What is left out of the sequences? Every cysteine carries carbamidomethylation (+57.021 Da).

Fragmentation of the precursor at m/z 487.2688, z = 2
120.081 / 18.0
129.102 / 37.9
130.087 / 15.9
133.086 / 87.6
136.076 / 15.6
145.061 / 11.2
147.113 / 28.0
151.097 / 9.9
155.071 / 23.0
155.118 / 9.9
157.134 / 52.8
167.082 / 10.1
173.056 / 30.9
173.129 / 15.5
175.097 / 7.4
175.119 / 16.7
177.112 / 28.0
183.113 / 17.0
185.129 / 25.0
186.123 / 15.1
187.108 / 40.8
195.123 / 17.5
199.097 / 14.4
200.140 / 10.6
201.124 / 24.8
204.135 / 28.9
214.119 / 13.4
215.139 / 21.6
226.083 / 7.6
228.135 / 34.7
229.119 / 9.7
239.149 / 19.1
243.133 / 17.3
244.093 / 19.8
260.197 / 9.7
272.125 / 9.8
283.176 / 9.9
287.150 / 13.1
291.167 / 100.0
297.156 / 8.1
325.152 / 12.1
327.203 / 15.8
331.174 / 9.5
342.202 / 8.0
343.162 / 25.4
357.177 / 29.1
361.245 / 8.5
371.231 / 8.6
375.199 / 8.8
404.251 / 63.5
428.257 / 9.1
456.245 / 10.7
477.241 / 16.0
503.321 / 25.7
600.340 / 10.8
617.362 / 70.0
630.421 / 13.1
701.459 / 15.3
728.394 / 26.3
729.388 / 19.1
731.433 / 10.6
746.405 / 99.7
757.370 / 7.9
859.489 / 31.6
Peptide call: (carb)-ALENVLSGK [99%]
PTMs: carbamylation on the N-terminus | Chemical formula: C41H72N12O15 | Calculated mass: 972.5240 Da | Precursor mass error: -1.0 ppm | Bonds covered: 8 of 8 | Species: Homo sapiens | Order taken from the database: none
Matched peaks: 129.102 -> y1-H2O, 130.087 -> y1-NH3, 145.061 -> internal SG, 147.113 -> y1, 173.129 -> internal LS-CO, 183.113 -> internal LS-H2O, 186.123 -> y2-H2O, 187.108 -> y2-NH3, 200.140 -> a2, 201.124 -> internal LS, 204.135 -> y2, 214.119 -> internal NV, 215.139 -> internal LE-CO, 226.083 -> internal EN-H2O, 228.135 -> b2, 243.133 -> internal LE, 244.093 -> internal EN, 291.167 -> y3, 325.152 -> internal ENV-H2O, 327.203 -> internal NVL, 343.162 -> internal ENV, 357.177 -> b3, 404.251 -> y4, 456.245 -> internal LENV, 503.321 -> y5, 600.340 -> y6-NH3, 617.362 -> y6, 728.394 -> y7-H2O, 746.405 -> y7, 859.489 -> y8

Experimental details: Sample: Homo sapiens. Experimental condition: run type: fraction series; strain: HEK293; material: cells; dose: 250 µg peptide; fraction: 02. Digestion enzyme: trypsin. How were the ions fragmented? By HCD.